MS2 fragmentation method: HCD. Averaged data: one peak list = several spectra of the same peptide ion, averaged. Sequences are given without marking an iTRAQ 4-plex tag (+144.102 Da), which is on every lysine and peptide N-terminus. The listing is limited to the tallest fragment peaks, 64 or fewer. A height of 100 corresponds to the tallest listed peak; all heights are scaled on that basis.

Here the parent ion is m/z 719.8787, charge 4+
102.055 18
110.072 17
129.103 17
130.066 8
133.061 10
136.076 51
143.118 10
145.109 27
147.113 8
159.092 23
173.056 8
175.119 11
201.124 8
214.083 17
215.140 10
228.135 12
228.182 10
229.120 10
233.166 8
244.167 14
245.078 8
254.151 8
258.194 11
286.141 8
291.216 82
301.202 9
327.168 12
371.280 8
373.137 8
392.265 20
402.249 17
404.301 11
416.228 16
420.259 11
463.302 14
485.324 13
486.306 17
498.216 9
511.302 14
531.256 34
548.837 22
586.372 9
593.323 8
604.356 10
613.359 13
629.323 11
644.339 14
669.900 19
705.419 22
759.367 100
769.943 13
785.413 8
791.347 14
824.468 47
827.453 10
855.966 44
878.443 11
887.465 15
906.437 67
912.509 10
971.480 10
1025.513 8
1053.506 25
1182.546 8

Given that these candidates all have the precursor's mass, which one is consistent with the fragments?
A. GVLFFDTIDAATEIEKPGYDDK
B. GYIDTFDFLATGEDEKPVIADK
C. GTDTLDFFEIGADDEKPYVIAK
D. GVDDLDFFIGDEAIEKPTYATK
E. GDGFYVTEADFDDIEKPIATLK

Answer: D
Matched ions (b and y): 3 for A, 3 for B, 1 for C, 19 for D and 2 for E.

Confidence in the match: confident, 99%
Assignments: y1 at 291.216 | y2 at 392.265 | y3 at 463.302 | y6 at 824.468 | y7^2+ at 548.837 | y8^2+ at 613.359 | y9^2+ at 669.900 | y10^2+ at 705.419 | y11^2+ at 769.943 | y12^2+ at 827.453 | y13^2+ at 855.966 | y14^2+ at 912.509 | b2 at 301.202 | b3 at 416.228 | b4 at 531.256 | b5 at 644.339 | b6 at 759.367 | b7 at 906.437 | b8 at 1053.506 | y8-18^2+ at 604.356 | a7 at 878.443 | a8 at 1025.513 | int(GD) at 173.056 | int(DL-28) at 201.124 | int(DL) at 229.120 | int(DE) at 245.078 | int(IGD) at 286.141 | int(GDEA) at 373.137 | int(EK) at 402.249 | int(AIEK) at 586.372 | imm E at 102.055 | imm Y at 136.076 | intact tag at 145.109